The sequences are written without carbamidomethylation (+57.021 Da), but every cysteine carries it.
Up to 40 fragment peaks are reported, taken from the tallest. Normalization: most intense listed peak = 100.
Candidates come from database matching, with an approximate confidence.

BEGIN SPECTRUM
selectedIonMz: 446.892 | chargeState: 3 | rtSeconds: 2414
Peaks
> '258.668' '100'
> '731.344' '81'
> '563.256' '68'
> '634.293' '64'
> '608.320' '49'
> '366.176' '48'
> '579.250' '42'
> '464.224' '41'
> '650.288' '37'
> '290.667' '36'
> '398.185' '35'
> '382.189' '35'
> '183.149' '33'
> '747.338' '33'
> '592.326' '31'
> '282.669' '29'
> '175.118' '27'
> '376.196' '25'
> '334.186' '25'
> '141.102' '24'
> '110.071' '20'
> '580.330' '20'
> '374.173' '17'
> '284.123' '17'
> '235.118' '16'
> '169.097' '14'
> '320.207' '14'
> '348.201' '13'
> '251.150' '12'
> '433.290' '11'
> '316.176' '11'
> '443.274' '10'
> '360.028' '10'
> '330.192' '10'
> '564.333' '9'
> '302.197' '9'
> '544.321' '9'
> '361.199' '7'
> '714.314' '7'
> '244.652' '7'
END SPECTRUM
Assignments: {"y1": 175.118, "y2": 361.199, "y4": 563.256, "y5": 634.293, "y6": 731.344, "y6++": 366.176, "b3": 398.185, "b5": 608.320, "y6-NH3": 714.314, "b3-CH4SO": 334.186, "b5-CH4SO": 544.321, "a5": 580.330, "PAD internal": 284.123, "IHP internal": 348.201, "imm(H)": 110.071}
Best match: M(ox)IHPIPADSWR
Probability correct: 99%
Mods: oxidation on M1 | Molecular formula: C60H91N17O16S | Species: Homo sapiens | Order not fixed by the main ion series: M1-H3, P4-I5, D8-S9

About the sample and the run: Sample species: Homo sapiens. enzyme=trypsin. Fragmentation type: HCD.